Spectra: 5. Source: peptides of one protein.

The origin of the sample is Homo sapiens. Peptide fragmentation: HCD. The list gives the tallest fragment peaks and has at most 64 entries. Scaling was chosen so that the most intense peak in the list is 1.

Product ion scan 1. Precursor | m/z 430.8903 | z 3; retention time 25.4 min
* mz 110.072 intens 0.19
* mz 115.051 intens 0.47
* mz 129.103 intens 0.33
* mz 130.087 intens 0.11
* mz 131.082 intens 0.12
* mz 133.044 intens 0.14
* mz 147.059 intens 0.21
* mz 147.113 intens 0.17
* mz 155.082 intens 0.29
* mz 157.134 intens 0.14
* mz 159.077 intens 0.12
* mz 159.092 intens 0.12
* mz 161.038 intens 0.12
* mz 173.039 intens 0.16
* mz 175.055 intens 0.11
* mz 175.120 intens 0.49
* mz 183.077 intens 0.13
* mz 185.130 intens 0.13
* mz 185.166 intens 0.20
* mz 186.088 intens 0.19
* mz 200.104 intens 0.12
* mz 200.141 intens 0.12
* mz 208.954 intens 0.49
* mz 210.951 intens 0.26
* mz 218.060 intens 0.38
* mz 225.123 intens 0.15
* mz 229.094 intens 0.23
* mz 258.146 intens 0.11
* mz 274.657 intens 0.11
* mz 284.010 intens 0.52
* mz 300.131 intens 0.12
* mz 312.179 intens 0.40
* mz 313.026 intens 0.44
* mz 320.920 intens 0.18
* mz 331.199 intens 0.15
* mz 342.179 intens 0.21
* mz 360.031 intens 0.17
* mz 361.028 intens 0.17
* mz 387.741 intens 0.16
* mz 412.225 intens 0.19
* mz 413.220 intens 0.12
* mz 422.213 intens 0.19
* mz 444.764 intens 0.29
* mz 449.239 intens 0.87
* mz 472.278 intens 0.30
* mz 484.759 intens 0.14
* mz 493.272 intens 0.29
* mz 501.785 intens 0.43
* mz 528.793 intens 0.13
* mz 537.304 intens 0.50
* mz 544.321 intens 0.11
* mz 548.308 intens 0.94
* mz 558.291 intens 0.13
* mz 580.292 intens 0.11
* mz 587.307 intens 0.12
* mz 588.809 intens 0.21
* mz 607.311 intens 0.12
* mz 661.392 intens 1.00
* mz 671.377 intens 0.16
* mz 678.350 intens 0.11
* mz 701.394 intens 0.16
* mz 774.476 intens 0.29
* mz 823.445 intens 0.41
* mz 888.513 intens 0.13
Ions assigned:
y1	175.120
y2	312.179
y3	449.239
y3^2+	225.123
y4	548.308
y4^2+	274.657
y5	661.392
y5^2+	331.199
y6	774.476
y6^2+	387.741
y7	888.513
y7^2+	444.764
y8^2+	501.785
y9^2+	537.304
b2	218.060
y8-NH3^2+	493.272
y9-NH3^2+	528.793
int(AN)	186.088
int(NN)	229.094
int(ANN)	300.131
int(NNL)	342.179
Imm-H	110.072
Imm-C(cam)	133.044
Potential peptides:
  GC[Carbamidomethyl]ANNLLVHHR - almost certain, 99%

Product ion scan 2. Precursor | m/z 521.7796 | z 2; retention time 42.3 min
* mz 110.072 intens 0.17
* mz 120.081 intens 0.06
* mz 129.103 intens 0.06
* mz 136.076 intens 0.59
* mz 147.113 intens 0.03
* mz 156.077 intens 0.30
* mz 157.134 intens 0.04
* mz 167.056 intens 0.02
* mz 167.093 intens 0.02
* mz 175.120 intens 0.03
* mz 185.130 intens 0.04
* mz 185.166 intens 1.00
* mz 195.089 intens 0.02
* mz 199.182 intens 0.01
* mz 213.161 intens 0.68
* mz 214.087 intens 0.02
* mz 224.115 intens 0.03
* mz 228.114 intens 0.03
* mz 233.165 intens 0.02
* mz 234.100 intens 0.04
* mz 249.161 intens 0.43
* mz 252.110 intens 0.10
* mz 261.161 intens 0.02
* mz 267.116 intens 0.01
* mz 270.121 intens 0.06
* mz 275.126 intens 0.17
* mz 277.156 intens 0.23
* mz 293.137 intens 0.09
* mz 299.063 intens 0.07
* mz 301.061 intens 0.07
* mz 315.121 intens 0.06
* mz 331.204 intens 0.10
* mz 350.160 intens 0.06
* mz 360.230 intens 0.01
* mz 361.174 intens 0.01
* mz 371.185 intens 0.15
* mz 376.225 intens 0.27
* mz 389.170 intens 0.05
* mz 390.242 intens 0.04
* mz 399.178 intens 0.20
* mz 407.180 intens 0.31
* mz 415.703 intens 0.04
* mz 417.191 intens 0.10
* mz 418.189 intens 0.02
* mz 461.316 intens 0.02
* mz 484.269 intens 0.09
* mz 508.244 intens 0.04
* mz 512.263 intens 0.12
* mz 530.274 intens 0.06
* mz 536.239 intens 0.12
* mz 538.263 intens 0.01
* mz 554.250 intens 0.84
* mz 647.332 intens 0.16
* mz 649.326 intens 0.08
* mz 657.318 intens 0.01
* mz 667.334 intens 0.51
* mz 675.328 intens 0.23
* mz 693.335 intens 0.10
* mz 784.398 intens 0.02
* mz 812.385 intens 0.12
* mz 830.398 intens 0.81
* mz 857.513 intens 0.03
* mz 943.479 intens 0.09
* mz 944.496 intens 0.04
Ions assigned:
y1	156.077
y2	293.137
y3	350.160
y4	407.180
y5	554.250
y6	667.334
y7	830.398
y7^2+	415.703
y8	943.479
b2	213.161
b3	376.225
y2-H2O	275.126
y4-H2O	389.170
a2	185.166
int(GH-CO)	167.093
int(GH)	195.089
int(LF-CO)	233.165
int(LY-CO)	249.161
int(GGH)	252.110
int(LF)	261.161
int(LY)	277.156
int(LYL)	390.242
int(FGGH)	399.178
Imm-H	110.072
Imm-F	120.081
Imm-Y	136.076
Potential peptides:
  VLYLFGGHH - almost certain, 99%

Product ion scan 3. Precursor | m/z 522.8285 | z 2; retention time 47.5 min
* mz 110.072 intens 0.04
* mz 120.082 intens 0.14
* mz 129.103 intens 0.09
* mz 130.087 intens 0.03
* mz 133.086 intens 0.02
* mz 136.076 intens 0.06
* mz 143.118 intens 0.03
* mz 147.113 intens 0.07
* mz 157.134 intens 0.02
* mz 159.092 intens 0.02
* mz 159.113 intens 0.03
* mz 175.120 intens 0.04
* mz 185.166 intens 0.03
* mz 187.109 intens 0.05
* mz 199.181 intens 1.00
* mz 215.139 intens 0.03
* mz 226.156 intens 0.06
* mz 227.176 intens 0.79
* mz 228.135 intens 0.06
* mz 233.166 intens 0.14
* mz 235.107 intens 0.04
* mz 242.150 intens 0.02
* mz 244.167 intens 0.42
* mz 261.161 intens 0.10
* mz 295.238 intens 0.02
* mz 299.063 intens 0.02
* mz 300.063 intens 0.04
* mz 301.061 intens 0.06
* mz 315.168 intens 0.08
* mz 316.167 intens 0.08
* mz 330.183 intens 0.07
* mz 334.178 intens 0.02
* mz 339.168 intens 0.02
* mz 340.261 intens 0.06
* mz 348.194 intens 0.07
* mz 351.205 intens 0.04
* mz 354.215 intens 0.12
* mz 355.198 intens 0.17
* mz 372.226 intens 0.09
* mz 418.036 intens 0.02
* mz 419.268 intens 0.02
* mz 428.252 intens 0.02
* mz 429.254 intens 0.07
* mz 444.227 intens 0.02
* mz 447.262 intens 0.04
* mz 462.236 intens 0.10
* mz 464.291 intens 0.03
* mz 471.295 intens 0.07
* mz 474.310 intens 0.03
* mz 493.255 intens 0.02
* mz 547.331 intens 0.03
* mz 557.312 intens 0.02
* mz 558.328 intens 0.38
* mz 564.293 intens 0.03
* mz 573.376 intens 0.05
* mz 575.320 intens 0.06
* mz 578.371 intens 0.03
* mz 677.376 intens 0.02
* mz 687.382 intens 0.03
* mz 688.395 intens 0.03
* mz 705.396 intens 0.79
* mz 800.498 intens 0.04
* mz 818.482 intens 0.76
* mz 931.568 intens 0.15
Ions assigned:
y1	147.113
y2	244.167
y3	372.226
y4	471.295
y5	558.328
y6	705.396
y7	818.482
y8	931.568
b2	227.176
b3	340.261
y1-H2O	129.103
y1-NH3	130.087
y2-H2O	226.156
y3-H2O	354.215
y3-NH3	355.198
y6-H2O	687.382
a2	199.181
int(SV-CO)	159.113
int(SV)	187.109
int(VQ)	228.135
int(IF-CO)	233.166
int(FS)	235.107
int(IF)	261.161
int(SVQ)	315.168
int(FSV-H2O)	316.167
int(IFS-H2O)	330.183
int(FSV)	334.178
int(IFS)	348.194
int(IFSV)	447.262
int(FSVQ)	462.236
Imm-F	120.082
Potential peptides:
  ILIFSVQPK - almost certain, 99%

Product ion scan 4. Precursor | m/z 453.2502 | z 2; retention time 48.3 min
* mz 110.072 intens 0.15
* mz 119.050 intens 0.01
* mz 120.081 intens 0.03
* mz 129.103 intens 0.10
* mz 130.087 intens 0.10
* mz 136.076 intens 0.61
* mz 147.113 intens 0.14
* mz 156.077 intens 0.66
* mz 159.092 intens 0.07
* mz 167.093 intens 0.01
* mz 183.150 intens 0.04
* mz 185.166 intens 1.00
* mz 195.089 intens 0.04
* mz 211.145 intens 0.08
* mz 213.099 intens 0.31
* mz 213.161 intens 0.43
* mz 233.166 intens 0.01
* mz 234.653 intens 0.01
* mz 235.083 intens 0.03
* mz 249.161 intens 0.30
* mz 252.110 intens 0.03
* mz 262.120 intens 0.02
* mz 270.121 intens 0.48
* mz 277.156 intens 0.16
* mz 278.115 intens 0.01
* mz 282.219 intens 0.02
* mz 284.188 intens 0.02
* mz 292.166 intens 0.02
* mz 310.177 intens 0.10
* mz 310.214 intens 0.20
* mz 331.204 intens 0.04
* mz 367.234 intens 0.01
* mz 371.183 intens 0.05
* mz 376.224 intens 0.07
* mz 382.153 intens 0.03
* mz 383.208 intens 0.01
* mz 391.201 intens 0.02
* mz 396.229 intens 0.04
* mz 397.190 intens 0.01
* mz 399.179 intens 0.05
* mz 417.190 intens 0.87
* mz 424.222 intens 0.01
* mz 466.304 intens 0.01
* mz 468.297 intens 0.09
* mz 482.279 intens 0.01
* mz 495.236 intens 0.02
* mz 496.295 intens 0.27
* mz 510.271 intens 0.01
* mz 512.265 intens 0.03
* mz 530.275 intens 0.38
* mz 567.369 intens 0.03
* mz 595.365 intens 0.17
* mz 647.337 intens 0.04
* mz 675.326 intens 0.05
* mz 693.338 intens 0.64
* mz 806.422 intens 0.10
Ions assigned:
y1	156.077
y2	213.099
y3	270.121
y4	417.190
y5	530.275
y6	693.338
y7	806.422
b2	213.161
b3	376.224
y2-H2O	195.089
y3-H2O	252.110
y4-H2O	399.179
a2	185.166
int(LY-CO)	249.161
int(FGG)	262.120
int(LY)	277.156
int(YLF)	424.222
Imm-H	110.072
Imm-F	120.081
Imm-Y	136.076
Potential peptides:
  VLYLFGGH - almost certain, 99%

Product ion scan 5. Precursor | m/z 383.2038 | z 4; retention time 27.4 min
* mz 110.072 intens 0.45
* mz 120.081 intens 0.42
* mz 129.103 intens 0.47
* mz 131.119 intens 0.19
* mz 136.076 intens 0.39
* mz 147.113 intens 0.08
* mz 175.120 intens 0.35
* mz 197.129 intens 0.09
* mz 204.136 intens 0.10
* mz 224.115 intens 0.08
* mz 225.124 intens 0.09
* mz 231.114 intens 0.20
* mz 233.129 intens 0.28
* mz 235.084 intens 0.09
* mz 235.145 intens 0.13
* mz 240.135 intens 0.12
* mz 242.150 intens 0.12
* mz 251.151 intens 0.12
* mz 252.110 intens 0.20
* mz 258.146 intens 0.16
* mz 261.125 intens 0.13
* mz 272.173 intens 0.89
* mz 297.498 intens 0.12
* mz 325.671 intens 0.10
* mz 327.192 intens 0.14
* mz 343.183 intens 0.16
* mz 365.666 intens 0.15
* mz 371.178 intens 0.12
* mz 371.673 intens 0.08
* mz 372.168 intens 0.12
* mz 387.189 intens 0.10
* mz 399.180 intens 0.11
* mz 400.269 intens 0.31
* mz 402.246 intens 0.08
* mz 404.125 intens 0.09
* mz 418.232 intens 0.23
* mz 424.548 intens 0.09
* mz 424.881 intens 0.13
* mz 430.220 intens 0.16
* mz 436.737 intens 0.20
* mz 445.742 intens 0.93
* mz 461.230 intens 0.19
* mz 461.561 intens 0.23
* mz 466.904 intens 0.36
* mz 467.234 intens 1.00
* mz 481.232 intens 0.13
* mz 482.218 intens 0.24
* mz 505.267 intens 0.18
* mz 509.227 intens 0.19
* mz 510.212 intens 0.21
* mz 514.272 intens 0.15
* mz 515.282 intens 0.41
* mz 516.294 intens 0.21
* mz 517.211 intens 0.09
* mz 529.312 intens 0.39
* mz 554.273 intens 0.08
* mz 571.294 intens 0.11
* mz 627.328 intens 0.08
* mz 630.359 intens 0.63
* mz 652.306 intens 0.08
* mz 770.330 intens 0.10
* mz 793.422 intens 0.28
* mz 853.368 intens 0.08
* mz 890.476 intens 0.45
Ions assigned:
y1	175.120
y2	272.173
y3	400.269
y4	529.312
y5	630.359
y6	793.422
y7	890.476
y7^2+	445.742
y7^3+	297.498
y8^2+	514.272
y8^3+	343.183
y9^2+	571.294
y10^3+	430.220
b2	242.150
y7-H2O^2+	436.737
y8-H2O^2+	505.267
b2-NH3	225.124
int(NH-CO)	224.115
int(PY-CO)	233.129
int(EK-H2O)	240.135
int(NH)	252.110
int(EK)	258.146
int(PY)	261.125
int(FNH)	399.180
Imm-H	110.072
Imm-F	120.081
Imm-Y	136.076
Potential peptides:
  IQFNHPYTEKPR - almost certain, 99%

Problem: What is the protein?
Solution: Kelch domain-containing protein 2 (KLHDC2, Q9Y2U9).

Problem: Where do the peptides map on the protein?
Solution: VLYLFGGH (102-109), VLYLFGGHH (102-110), IQFNHPYTEKPR (308-319), GCANNLLVHHR (337-347), ILIFSVQPK (354-362).

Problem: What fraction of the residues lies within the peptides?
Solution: Together they cover 41 out of 406 residues (10%).